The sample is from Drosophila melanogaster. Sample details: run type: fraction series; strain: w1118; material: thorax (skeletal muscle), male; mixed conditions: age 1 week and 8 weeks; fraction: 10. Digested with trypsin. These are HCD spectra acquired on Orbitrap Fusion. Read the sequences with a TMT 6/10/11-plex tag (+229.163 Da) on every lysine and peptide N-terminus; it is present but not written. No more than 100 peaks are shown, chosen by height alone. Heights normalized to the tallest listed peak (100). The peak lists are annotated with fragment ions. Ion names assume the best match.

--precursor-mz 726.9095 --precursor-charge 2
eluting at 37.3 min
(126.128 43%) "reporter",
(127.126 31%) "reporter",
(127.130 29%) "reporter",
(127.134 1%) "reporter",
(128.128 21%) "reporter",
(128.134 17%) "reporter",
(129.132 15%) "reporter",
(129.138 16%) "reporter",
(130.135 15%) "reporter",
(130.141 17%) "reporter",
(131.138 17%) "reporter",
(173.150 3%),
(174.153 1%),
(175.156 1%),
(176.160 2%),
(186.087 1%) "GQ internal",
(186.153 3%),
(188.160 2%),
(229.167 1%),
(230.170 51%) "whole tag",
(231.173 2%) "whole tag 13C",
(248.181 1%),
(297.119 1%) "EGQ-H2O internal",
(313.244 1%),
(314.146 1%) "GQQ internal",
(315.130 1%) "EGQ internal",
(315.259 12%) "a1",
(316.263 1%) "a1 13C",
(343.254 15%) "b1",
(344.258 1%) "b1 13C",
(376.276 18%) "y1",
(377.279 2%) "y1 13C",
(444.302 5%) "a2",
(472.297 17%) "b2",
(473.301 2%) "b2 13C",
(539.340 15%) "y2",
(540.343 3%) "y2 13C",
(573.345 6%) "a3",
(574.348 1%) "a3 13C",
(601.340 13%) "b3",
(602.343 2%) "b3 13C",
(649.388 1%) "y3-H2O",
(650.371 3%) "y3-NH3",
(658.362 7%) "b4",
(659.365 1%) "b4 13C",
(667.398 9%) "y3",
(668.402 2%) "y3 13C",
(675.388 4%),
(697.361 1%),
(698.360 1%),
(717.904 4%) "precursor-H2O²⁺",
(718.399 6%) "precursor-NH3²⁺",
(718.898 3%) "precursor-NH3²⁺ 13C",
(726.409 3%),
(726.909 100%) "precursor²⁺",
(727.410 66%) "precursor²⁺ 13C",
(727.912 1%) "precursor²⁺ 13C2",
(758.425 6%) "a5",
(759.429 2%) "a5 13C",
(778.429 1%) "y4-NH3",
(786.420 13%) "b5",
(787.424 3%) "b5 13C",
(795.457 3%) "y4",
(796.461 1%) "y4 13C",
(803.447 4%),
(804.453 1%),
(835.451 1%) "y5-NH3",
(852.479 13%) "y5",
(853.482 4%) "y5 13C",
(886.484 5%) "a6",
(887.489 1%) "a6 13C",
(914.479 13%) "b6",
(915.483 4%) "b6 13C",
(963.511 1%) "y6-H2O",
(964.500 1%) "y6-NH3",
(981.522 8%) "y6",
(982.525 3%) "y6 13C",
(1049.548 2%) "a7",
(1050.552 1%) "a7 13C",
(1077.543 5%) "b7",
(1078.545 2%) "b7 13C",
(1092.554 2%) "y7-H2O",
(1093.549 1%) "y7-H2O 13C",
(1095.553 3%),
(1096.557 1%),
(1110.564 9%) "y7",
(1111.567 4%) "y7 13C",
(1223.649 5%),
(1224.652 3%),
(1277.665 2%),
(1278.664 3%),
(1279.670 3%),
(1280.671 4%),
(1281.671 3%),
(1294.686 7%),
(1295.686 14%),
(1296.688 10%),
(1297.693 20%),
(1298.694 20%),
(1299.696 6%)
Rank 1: LEEGQQYK
Confidence: 0.99
Modifications: only the fixed ones
Formula: C59[13C]8H107N13[15N]2O20
Precursor error: +1.3 ppm
Matched intensity: 84%
Backbone bonds with an ion: 7 of 7
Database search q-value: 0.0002
Protein match: Bent, isoform F (bt, D1YSG0)
Residues: 3462-3469
Organism: Drosophila melanogaster
Stretches of unproven order: none